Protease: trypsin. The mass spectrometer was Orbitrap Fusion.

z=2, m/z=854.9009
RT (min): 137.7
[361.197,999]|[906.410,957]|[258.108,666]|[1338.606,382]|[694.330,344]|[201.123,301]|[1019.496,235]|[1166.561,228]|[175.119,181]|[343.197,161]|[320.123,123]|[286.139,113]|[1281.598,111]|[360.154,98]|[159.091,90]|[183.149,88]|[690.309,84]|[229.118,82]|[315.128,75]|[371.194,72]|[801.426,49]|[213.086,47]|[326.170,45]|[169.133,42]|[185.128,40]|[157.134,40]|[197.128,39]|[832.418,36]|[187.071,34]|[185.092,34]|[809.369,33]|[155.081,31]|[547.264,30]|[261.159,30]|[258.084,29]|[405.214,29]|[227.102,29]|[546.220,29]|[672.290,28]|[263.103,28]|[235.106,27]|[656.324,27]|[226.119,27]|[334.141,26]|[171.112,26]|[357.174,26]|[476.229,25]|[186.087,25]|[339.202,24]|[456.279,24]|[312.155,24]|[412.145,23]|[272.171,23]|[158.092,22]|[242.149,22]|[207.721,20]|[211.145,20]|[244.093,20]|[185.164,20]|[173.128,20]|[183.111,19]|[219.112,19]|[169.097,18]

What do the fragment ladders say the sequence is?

The precursor has m/z 854.9009 and charge 2+, which gives a neutral mass of 1707.787 Da.

y ladder (C-terminus first), start = water + proton (19.018):
y1 175.119: +156.101 = R
y2 361.197: +186.078 = W
y3 476.229: +115.032 = D
y4 547.264: +71.035 = A
y5 694.330: +147.066 = F
y6 809.369: +115.039 = D
y7 906.410: +97.041 = P
y8 1019.496: +113.086 = L/I
y9 1166.561: +147.065 = F
y10 1281.598: +115.037 = D
y11 1338.606: +57.008 = G
Last y -> MH+ (whole peptide): 370.19 = a gap, left open

b fragments, read from the N-terminus, starting with one proton (1.007):
b 258.108: +257.101 = a mass that would fit A + W, or C(+57.02) + P, or E + Q
b 371.194: +113.086 = L/I
b 690.309: +319.115 = a gap, left open

Sequence with mass gaps: [257.101 Da]LGDFLPDFADWR. Read L as L or I.

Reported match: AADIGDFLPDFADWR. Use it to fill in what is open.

257.101 = AAD (calculated 257.101)
Calculated mass 1707.789 Da; observed 1707.787 Da.

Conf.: 0.99
Peak assignments: 158.092 y1-17 | 159.091 Imm-W | 171.112 int(IG) | 175.119 y1 | 183.149 int(LP-28) | 185.092 int(PD-28) | 187.071 int(AD) | 201.123 int(DI-28) | 211.145 int(LP) | 213.086 int(PD) | 219.112 int(FA) | 229.118 int(DI) | 235.106 int(DF-28) | 258.108 b3 | 261.159 int(FL) | 263.103 int(DF) | 286.139 int(DIG) | 320.123 int(GDF) | 326.170 int(LPD) | 334.141 int(DFA) | 343.197 a4 | 357.174 int(ADIG) | 360.154 int(PDF) | 361.197 y2 | 371.194 b4 | 476.229 y3 | 546.220 int(PDFAD) | 547.264 y4 | 672.290 b7-18 | 690.309 b7 | 694.330 y5 | 809.369 y6 | 906.410 y7 | 1019.496 y8 | 1166.561 y9 | 1281.598 y10 | 1338.606 y11